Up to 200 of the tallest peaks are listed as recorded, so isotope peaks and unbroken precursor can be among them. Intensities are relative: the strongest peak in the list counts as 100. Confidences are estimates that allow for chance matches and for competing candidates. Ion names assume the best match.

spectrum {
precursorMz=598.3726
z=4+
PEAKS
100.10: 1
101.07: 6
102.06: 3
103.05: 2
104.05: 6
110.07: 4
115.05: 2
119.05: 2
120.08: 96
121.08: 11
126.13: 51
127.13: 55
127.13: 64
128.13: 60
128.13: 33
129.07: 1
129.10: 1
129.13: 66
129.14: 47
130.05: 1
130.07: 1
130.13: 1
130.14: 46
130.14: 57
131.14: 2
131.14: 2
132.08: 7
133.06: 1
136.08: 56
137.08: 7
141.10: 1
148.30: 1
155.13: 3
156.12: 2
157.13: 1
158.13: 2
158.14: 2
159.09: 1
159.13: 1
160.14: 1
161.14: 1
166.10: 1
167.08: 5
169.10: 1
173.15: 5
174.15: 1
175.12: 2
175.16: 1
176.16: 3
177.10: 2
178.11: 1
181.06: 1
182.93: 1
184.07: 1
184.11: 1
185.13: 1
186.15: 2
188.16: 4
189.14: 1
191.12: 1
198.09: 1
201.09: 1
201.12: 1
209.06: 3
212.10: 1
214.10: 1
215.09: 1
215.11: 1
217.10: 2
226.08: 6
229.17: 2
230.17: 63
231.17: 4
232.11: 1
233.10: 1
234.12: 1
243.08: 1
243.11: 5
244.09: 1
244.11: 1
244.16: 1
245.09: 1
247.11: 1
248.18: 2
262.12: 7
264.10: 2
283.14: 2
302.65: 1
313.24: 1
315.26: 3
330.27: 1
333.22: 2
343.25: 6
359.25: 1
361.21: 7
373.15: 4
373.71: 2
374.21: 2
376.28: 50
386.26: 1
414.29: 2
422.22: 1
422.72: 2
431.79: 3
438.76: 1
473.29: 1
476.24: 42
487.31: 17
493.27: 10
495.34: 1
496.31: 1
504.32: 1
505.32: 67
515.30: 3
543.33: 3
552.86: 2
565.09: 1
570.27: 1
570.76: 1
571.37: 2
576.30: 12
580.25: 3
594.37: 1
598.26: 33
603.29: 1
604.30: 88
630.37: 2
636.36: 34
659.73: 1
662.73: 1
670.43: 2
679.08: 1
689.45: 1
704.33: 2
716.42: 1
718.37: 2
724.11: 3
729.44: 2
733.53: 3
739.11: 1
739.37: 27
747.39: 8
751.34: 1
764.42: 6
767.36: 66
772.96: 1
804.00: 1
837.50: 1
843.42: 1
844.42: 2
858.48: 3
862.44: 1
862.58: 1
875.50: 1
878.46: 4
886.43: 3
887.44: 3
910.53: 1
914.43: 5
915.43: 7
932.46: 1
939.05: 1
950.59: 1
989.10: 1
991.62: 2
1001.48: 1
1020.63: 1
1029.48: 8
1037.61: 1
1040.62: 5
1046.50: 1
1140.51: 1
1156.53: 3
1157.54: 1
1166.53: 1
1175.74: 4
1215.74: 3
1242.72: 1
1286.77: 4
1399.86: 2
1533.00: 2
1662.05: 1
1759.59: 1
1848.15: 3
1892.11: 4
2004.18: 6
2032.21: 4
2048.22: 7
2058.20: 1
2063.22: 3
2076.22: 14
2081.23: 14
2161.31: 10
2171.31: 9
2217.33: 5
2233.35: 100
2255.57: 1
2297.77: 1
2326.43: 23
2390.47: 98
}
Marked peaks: immonium E 102.06, tag reporter 126.13, tag reporter 127.13, tag reporter 127.13, tag reporter 128.13, tag reporter 128.13, tag reporter 129.13, tag reporter 129.14, tag reporter 130.13, tag reporter 130.14, tag reporter 130.14, tag reporter 131.14, tag reporter 131.14, whole tag 230.17, whole tag M+1 231.17, a1 315.26, b1 343.25, y1-NH3 359.25, y1 376.28, b2 414.29, y3²⁺ 431.79, y4-H2O²⁺ 487.31, y4²⁺ 496.31, b3 543.33, y5²⁺ 552.86, b4 630.37, y11³⁺ 659.73, b5 729.44, y2 733.53, b6 858.48, y3 862.58, y11²⁺ 989.10, y4 991.62, y6 1175.74, b7 1215.74, b8 1286.77, b9 1399.86, y7 1533.00, y8 1662.05, y10 1848.15, y12 2048.22, precursor 2390.47
Proposed sequence: (tmt)-LAESVEK(tmt)AIEEK(tmt)K(tmt)
Reliability: 90%
Formula: C96[13C]16H192N20[15N]4O31; Theoretical neutral mass: 2389.4604 Da; Mass error: +0.4 ppm; Explained intensity: 44%; Cleavages seen: 12 of 12; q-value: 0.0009; Source protein: FACT complex subunit SPT16 (SUPT16H, Q9Y5B9); Organism: Homo sapiens; Observed mass: 2389.461 Da

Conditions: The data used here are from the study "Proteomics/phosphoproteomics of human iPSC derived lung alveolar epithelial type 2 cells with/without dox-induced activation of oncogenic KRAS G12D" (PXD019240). Sample origin: Homo sapiens. Sample conditions: strain: iPSC line with NKX2-1 GFP and SFTPC tdTomato reporters; material: iPSC-derived alveolar epithelial type 2 cells; genotype: doxycycline-inducible KRAS G12D in AAVS1; extract: whole proteome; tmt mix: doxycycline vs vehicle. Proteolysis was carried out with trypsin. Source instrument: Q Exactive HF-X. Fragment m/z values are singly charged equivalents where a charge could be assigned, and as recorded otherwise.